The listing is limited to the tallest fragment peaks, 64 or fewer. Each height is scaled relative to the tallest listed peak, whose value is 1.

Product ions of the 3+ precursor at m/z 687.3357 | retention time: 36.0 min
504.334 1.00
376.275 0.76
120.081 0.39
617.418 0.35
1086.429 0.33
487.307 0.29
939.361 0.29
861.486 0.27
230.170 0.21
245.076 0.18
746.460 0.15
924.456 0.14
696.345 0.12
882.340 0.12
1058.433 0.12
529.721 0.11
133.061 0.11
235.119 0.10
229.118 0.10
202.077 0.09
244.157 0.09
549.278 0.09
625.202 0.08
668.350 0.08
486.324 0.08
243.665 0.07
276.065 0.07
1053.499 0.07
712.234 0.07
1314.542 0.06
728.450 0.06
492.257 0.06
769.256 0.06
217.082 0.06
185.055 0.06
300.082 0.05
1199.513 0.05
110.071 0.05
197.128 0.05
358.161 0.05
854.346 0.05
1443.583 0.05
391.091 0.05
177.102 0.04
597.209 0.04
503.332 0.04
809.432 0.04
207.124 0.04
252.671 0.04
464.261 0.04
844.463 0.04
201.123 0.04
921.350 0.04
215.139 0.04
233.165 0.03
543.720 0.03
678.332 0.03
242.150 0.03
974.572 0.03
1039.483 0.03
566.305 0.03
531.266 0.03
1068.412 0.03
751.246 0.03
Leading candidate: DC[Carbamidomethyl]DPHSGLGFIDELQK[TMT6plex]
Reliability: 0.99
Modified residues: carbamidomethylation on C2 and a TMT 6/10/11-plex tag on K16
Formula: C86[13C]4H139N22[15N]O30S
Calculated monoisotopic mass: 2058.9883 Da
Mass error: -1.5 ppm
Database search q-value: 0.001
Protein match: 2,3-bisphosphoglycerate-independent phosphoglycerate mutase (gpmI, A0A411DTC7)
Location: 154-169
Measured neutral mass: 2058.985 Da
Residues the ladder does not order: D1-C2, P4-H5
Fragment annotation:
| m/z | ion |
|---|---|
| 110.071 | imm(H) |
| 120.081 | imm(F) |
| 201.123 | internal-ID-CO |
| 207.124 | internal-PH-CO |
| 217.082 | internal-DE-CO |
| 229.118 | internal-ID |
| 230.170 | intact tag |
| 235.119 | internal-PH |
| 242.150 | internal-LQ |
| 244.157 | y2-NH3++ |
| 245.076 | internal-DE |
| 252.671 | y2++ |
| 276.065 | b2 |
| 358.161 | internal-IDE |
| 376.275 | y1 |
| 391.091 | b3 |
| 486.324 | y2-H2O |
| 487.307 | y2-NH3 |
| 492.257 | internal-PHSGL |
| 504.334 | y2 |
| 543.720 | b10++ |
| 549.278 | internal-PHSGLG |
| 597.209 | a5 |
| 617.418 | y3 |
| 625.202 | b5 |
| 712.234 | b6 |
| 728.450 | y4-H2O |
| 746.460 | y4 |
| 751.246 | b7-H2O |
| 769.256 | b7 |
| 844.463 | y5-NH3 |
| 854.346 | a8 |
| 861.486 | y5 |
| 882.340 | b8 |
| 921.350 | b9-H2O |
| 939.361 | b9 |
| 974.572 | y6 |
| 1058.433 | a10 |
| 1068.412 | b10-H2O |
| 1086.429 | b10 |
| 1199.513 | b11 |
| 1314.542 | b12 |
| 1443.583 | b13 |

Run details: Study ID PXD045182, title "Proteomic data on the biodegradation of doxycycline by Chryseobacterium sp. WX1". Organism of origin: Chryseobacterium sp. P567. Conditions of this sample: strain: WX1; material: cells; time: 24 h; medium: doxycycline degradation medium. Proteins were cut into peptides with trypsin. MS instrument: Orbitrap Exploris 480 | fragmentation: HCD.